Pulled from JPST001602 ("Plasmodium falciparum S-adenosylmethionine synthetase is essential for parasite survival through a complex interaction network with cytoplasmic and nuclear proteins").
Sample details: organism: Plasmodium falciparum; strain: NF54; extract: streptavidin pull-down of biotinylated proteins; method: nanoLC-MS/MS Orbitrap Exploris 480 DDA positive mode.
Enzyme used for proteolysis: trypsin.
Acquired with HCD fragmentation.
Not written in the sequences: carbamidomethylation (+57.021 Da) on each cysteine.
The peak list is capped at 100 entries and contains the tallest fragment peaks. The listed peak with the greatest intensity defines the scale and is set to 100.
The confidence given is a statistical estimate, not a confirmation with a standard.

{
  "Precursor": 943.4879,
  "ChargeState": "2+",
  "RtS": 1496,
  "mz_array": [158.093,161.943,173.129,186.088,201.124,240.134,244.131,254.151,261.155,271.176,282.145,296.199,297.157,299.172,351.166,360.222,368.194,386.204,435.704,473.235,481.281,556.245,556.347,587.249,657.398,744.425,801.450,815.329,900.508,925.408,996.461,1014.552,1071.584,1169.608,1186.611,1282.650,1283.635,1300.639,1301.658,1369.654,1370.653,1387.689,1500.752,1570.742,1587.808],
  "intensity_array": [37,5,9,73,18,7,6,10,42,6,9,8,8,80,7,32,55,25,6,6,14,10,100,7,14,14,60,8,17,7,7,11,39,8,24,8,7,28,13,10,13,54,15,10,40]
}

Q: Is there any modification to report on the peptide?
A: Yes, the peptide is modified: deamidation on N8.

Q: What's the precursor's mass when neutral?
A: The m/z less the proton mass (1.00728), all multiplied by 2, is 1884.961 Da.

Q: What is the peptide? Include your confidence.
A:
- NAISLSNN[+0.9840]GNVGSTPVVNK, probability 99%

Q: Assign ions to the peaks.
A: 261.16 [y2], 360.22 [y3], 556.35 [y5], 657.40 [y6], 744.43 [y7], 801.45 [y8], 900.51 [y9], 1014.55 [y10], 1071.58 [y11], 1186.61 [y12], 1300.64 [y13], 1387.69 [y14], 1500.75 [y15], 1587.81 [y16], 186.09 [b2], 299.17 [b3], 386.20 [b4], 244.13 [y2-NH3], 1282.65 [y13-H2O], 1283.64 [y13-NH3], 1369.65 [y14-H2O], 1370.65 [y14-NH3], 1570.74 [y16-NH3], 282.15 [b3-NH3], 368.19 [b4-H2O], 481.28 [b5-H2O], 158.09 [a2], 271.18 [a3], 173.13 [IS-CO internal], 201.12 [IS internal], 296.20 [PVV internal]

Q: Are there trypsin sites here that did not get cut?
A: It has none.

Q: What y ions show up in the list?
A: y2, y3, y5, y6, y7, y8, y9, y10, y11, y12, y13, y14, y15 and y16.